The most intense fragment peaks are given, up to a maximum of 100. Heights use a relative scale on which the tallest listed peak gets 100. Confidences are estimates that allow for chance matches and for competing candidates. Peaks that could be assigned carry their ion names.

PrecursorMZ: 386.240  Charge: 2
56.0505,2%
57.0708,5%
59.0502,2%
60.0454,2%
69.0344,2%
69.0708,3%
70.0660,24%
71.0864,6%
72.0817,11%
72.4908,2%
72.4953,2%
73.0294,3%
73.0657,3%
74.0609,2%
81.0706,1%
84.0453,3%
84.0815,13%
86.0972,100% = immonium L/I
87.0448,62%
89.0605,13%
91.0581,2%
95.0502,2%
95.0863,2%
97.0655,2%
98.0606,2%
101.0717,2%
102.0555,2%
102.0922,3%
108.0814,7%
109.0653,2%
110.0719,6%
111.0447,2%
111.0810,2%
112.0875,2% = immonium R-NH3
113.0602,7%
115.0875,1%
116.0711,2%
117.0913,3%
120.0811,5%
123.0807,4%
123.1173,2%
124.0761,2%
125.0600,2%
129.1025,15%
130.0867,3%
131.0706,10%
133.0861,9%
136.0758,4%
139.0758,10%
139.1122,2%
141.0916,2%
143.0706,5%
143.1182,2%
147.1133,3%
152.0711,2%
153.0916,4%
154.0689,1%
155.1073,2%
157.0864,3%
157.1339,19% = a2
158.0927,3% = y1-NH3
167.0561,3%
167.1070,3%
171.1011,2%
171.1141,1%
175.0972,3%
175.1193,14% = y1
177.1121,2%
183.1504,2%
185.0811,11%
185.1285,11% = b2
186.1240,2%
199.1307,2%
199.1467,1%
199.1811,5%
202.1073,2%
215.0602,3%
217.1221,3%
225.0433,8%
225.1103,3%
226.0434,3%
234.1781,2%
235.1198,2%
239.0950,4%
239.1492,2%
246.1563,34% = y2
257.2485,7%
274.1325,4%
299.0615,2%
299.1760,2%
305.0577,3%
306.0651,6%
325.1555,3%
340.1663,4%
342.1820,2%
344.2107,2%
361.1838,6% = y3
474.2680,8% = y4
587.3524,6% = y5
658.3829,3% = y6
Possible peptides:
1. LAIIDAR	very high
Modified residues: none
Calculated monoisotopic mass: 770.4650 Da
Bond coverage: 6 of 6
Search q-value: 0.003
Source protein: Putative General secretion pathway protein D (NITMOv2_3369, A0A0K2GFN2)
Position in protein: 674-680
Measured neutral mass: 770.465 Da

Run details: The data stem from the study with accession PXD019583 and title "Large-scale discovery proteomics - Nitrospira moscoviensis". Species sampled: Nitrospira moscoviensis. Sample conditions: strain: M-1; genome: NZ_CP011801.1; material: cells; medium: NOB mineral salts medium with nitrite; setting: membrane bioreactor, steady state; extract: membrane protein fraction (DDM solubilised). Cleavage enzyme: trypsin. Acquisition instrument: Q Exactive.